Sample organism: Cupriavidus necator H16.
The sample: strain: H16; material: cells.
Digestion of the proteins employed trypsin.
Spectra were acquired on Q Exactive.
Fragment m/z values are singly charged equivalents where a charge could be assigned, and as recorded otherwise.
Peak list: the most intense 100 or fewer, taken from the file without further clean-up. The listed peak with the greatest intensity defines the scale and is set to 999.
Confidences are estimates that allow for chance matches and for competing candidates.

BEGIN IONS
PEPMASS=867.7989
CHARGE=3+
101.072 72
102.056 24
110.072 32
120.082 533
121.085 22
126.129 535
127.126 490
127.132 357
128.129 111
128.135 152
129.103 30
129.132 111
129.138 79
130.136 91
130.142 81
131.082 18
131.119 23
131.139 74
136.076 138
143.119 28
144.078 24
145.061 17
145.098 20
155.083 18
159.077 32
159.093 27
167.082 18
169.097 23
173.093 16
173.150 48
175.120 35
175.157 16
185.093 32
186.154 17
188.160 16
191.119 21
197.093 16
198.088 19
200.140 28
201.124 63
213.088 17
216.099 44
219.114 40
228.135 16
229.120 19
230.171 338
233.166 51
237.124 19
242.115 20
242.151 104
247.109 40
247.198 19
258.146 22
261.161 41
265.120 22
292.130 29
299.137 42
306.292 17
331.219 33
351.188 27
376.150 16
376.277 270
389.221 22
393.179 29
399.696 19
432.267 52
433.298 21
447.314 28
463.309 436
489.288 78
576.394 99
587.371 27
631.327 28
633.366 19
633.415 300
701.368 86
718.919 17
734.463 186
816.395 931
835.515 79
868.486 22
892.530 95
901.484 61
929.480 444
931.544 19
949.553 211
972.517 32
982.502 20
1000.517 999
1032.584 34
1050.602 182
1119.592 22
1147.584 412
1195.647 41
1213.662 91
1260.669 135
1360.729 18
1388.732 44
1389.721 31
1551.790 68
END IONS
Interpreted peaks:
101.072	imm(Q)
120.082	imm(F)
121.085	imm(F) isotope
126.129	reporter ion
127.126	reporter ion
127.132	reporter ion
128.129	reporter ion
128.135	reporter ion
129.132	reporter ion
129.138	reporter ion
130.136	reporter ion
130.142	reporter ion
131.082	internal-TG-CO
131.139	reporter ion
136.076	imm(Y)
155.083	internal-GP
159.077	internal-TG
185.093	internal-PD-CO
191.119	internal-AF-CO
198.088	internal-TGG-H2O
201.124	internal-IS
213.088	internal-PD
216.099	internal-TGG
219.114	internal-AF
229.120	internal-DI
230.171	intact tag
233.166	internal-FL-CO
237.124	internal-YT-CO
242.151	internal-LQ
247.109	internal-YT-H2O
258.146	internal-GIS
261.161	internal-FL
265.120	internal-YT
292.130	internal-QY
331.219	b1
376.277	y1
389.221	internal-FLQ
393.179	internal-QYT
432.267	b2
463.309	y2
489.288	b3
576.394	y3
633.415	y4
701.368	b5
734.463	y5
816.395	b6
835.515	y6
892.530	y7
901.484	a7
929.480	b7
931.544	y8-H2O
949.553	y8
972.517	a8
982.502	b8-H2O
1000.517	b8
1032.584	y9-H2O
1050.602	y9
1119.592	a9
1147.584	b9
1195.647	y10-H2O
1213.662	y10
1260.669	b10
1360.729	a11
1388.732	b11
1551.790	b12
Peptide matches:
#1 (+229.16)-TTGPDDIAFLQYTGGTTGISK(+229.16)	near certain, 99%
Modifications: a TMT 6/10/11-plex tag on the N-terminus and a TMT 6/10/11-plex tag on K21
Chemical formula: C110[13C]8H187N25[15N]2O38
Matched intensity: 92%
Bond coverage: 19 of 20
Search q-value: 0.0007
From protein: Long-chain-fatty-acid--CoA ligase (fadD3, Q0K6K9)
Species: Cupriavidus necator
Observed mass: 2600.375 Da
Order taken from the database: P4-D5